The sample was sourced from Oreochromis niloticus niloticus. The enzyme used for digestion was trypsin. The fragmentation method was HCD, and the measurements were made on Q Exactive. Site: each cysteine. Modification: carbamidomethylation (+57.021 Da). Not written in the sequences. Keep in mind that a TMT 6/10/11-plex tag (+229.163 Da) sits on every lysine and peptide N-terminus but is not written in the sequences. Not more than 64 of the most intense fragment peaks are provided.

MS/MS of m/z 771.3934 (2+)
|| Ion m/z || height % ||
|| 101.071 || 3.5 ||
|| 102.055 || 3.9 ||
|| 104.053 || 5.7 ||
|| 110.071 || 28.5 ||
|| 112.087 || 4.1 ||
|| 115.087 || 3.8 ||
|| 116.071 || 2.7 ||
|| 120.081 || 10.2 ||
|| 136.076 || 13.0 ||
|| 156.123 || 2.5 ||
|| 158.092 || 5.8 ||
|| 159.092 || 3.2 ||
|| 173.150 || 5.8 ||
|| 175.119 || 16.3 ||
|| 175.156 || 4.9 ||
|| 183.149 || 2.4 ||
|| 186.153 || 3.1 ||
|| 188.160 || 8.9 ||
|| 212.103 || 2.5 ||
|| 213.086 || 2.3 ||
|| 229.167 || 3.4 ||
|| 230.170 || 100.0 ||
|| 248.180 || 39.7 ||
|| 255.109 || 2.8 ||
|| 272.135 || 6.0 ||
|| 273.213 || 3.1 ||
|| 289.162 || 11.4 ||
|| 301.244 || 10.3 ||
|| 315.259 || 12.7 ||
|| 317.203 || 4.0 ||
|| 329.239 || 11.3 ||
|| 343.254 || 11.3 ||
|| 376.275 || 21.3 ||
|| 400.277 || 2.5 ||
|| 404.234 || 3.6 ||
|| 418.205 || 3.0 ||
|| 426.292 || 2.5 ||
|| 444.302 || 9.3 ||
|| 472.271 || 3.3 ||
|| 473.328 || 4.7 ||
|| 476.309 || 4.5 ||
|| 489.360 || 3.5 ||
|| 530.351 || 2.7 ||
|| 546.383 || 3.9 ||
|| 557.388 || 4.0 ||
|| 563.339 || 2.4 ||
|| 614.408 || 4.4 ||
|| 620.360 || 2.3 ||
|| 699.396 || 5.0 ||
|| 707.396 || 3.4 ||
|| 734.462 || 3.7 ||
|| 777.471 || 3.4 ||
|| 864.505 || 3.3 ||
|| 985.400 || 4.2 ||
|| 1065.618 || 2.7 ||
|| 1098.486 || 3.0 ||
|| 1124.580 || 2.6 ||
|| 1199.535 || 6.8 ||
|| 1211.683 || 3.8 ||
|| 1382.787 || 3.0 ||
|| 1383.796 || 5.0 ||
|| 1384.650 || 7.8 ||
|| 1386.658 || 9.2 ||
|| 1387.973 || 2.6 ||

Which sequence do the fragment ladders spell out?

In neutral form, the 2+ precursor at m/z 771.3934 has a mass of 1540.772 Da.

y series, read from the C-terminus, beginning at water plus a proton (19.018):
y1 175.119: +156.101 = R
y2 289.162: +114.043 = N
y3 418.205: +129.043 = E
y(n) 985.400: +567.195 = a gap (residues unknown)
y(n) 1098.486: +113.086 = L/I
y(n) 1199.535: +101.049 = T
Delta (MH+ - last y): 342.24 = L/I with the terminal +229.16

Reading the b ions from the N-terminus, with a proton (1.007) as the start:
b1 343.254: +342.247 = L/I with the terminal +229.16
b2 444.302: +101.048 = T
b3 557.388: +113.086 = L/I
b4 614.408: +57.020 = G
b5 777.471: +163.063 = Y
b6 864.505: +87.034 = S
b8 1124.580: +260.075 = a gap that fits E + M (order open)
Last b ion to MH+ minus water: 399.19 = a gap (residues unknown)

What the steps support is LTLGYS{260.075}ENR; they leave the rest open. L is written for L/I.

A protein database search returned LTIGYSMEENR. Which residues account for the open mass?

260.075 = ME (calculated 260.083)
The peptide's calculated mass is 1540.776 Da.

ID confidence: 0.99
What each peak is:
- 175.119: y(1)
- 289.162: y(2)
- 418.205: y(3)
- 985.400: y(8)
- 1098.486: y(9)
- 1199.535: y(10)
- 343.254: b(1)
- 444.302: b(2)
- 557.388: b(3)
- 614.408: b(4)
- 777.471: b(5)
- 864.505: b(6)
- 1124.580: b(8)
- 158.092: y(1)-NH3
- 272.135: y(2)-NH3
- 426.292: b(2)-H2O
- 315.259: a(1)
- 102.055: imm. E
- 104.053: imm. M
- 112.087: imm. R-NH3
- 136.076: imm. Y
- 230.170: cleaved tag
Another precursor seems to contribute: VFSGSVSTGLK [z=2] - y(1) 376.275, b(2) 476.309, y(2) 489.360, y(3) 546.383, b(3) 563.339, b(4) 620.360, b(5) 707.396, y(5) 734.462, y(10) 1211.683